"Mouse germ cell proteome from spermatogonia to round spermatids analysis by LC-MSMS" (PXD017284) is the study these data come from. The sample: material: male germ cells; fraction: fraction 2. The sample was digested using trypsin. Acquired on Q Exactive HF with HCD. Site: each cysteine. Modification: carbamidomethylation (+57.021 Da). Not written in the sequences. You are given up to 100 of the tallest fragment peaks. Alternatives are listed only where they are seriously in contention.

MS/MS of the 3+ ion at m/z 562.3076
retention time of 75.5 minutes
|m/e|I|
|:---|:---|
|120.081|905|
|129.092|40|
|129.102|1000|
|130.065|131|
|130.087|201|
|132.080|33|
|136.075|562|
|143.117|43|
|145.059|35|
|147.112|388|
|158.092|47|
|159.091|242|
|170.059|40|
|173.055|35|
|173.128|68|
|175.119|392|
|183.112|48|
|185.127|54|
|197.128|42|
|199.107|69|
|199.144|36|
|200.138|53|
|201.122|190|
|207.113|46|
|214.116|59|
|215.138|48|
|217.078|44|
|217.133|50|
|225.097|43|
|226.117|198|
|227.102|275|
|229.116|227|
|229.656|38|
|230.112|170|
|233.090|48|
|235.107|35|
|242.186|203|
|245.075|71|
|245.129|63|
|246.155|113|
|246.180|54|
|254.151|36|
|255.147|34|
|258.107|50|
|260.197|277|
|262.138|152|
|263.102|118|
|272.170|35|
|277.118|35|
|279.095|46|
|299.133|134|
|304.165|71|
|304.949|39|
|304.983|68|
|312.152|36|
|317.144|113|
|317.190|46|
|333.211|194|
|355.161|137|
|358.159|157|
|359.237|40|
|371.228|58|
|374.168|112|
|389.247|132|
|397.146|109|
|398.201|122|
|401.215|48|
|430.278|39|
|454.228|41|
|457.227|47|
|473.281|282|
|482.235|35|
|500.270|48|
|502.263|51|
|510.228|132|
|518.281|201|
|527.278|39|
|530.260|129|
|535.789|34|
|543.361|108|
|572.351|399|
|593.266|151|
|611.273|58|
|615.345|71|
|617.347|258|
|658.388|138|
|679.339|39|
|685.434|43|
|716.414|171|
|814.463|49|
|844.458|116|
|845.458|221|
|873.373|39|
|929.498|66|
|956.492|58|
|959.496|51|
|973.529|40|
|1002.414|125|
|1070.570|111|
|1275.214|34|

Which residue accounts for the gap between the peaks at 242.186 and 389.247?
With a residue mass of 147.068, phenylalanine (F) matches the gap of 147.061.

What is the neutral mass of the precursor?
1683.901 Da, from (m/z − 1.00728) × 3.

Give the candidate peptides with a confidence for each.
#1 LKFPEPQEVVEELK - confident, 99%

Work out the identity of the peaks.
* 120.081 = immonium F
* 129.102 = y1-H2O
* 130.087 = y1-NH3
* 147.112 = y1
* 242.186 = b2
* 260.197 = y2
* 355.161 = internal-EPQ
* 358.159 = internal-VEE
* 371.228 = y3-H2O
* 374.168 = internal-FPE
* 389.247 = b3
* 454.228 = internal-PQEV
* 457.227 = internal-EVVE
* 500.270 = y4-H2O
* 502.263 = internal-KFPE
* 518.281 = y4
* 527.278 = y9-NH3^2+
* 535.789 = y9^2+
* 615.345 = b5
* 617.347 = y5
* 716.414 = y6
* 845.458 = y7
* 956.492 = y8-NH3
* 973.529 = y8
* 1070.570 = y9

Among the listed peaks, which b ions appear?
b2, b3 and b5.